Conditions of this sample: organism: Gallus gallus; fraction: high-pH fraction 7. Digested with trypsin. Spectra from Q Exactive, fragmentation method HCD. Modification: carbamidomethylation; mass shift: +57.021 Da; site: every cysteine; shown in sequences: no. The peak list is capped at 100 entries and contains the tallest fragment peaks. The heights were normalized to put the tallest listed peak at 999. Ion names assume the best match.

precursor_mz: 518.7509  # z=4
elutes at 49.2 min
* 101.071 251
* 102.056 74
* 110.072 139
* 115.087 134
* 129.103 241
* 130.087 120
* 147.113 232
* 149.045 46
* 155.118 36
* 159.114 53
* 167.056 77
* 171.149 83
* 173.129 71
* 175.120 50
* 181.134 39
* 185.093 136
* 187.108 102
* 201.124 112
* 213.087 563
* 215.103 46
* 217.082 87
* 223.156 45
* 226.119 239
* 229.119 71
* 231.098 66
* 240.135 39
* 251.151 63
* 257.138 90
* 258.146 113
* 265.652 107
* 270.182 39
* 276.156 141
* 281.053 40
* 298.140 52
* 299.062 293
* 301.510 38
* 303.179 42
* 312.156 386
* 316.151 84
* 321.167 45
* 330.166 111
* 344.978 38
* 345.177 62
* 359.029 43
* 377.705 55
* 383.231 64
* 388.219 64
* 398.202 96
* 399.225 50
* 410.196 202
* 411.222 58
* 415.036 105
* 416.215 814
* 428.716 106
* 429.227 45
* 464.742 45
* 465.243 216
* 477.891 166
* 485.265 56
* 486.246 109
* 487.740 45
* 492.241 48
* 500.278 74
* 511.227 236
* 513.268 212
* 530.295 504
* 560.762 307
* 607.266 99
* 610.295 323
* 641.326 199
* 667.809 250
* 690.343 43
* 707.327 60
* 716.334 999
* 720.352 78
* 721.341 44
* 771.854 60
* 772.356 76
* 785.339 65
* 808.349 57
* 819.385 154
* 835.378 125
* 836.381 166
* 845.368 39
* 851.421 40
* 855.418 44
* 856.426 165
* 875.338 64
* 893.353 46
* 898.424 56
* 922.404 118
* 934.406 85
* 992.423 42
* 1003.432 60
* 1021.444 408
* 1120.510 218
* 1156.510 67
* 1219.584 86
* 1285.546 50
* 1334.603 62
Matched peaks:
101.071	imm(Q)
102.056	imm(E)
129.103	y(1)-H2O
130.087	y(1)-NH3
147.113	y(1)
159.114	int VS-CO
185.093	int PD-CO
187.108	int VS
213.087	int PD
215.103	int DV
217.082	int TD
226.119	int PQ
257.138	b(5)++
258.146	y(2)-H2O
276.156	y(2)
312.156	int PDV
321.167	b(6)++
345.177	b(3)
388.219	a(4)
398.202	b(4)-H2O
410.196	y(6)++
411.222	int PDVV
416.215	b(4)
477.891	y(12)+++
511.227	y(8)++
513.268	b(5)
560.762	y(9)++
610.295	y(10)++
641.326	b(6)
667.809	y(11)++
690.343	y(5)
707.327	y(12)-H2O++
716.334	y(12)++
771.854	y(13)-NH3++
772.356	y(13)-NH3++ isotope
819.385	y(6)
836.381	b(8)-NH3
934.406	y(7)
1003.432	y(8)-H2O
1021.444	y(8)
1120.510	y(9)
1219.584	y(10)
1334.603	y(11)
Candidate: KTDAPQPDVVSDEREEEK - 0.99
Cleavages seen: 13 of 17
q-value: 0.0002
Neutral mass: 2070.974 Da
Residues the ladder does not order: K1-D3, R14-E16